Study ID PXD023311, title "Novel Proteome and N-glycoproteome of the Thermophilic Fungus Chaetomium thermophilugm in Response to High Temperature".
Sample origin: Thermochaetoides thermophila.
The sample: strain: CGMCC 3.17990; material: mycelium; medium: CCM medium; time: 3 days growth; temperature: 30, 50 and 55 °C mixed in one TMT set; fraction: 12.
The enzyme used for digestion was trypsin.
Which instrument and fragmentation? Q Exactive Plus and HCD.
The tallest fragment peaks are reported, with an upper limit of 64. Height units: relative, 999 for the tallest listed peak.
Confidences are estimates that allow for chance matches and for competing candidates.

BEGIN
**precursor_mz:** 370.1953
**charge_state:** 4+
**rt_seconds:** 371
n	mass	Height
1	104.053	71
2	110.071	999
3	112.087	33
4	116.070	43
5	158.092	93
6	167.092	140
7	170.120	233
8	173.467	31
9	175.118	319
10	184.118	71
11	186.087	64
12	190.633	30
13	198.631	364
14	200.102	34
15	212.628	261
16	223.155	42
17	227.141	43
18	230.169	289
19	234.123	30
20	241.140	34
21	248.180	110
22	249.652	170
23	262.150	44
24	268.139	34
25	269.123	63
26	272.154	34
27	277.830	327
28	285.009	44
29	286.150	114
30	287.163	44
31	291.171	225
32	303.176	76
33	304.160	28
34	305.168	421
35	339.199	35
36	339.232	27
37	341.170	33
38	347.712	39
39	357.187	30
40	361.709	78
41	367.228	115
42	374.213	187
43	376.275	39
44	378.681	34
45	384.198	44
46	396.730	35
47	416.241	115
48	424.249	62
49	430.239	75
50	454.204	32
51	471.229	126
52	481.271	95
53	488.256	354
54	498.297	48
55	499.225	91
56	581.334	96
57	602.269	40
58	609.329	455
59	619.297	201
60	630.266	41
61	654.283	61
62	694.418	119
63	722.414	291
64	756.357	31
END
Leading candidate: (tmt)-H(cam)GQLHMNAQR
Match probability: 0.70
Next best: other (0.30)
Neutral mass: 1476.752 Da
Peak labels:
110.071 → immonium H
609.329 → b3
305.168 → b3²⁺
488.256 → y4
175.118 → y1
722.414 → b4
230.169 → tag ion
212.628 → b1²⁺
619.297 → y5
374.213 → y3
471.229 → y4-NH3
694.418 → a4
286.150 → y2-NH3
581.334 → a3
481.271 → b2
158.092 → y1-NH3
361.709 → b4²⁺
303.176 → y2
430.239 → b5²⁺
104.053 → immonium M
186.087 → int(GQ)
424.249 → b1
287.163 → b5³⁺
602.269 → y5-NH3
378.681 → y6²⁺
241.140 → b2²⁺
200.102 → int(AQ)
112.087 → immonium R-NH3
756.357 → y6
357.187 → y3-NH3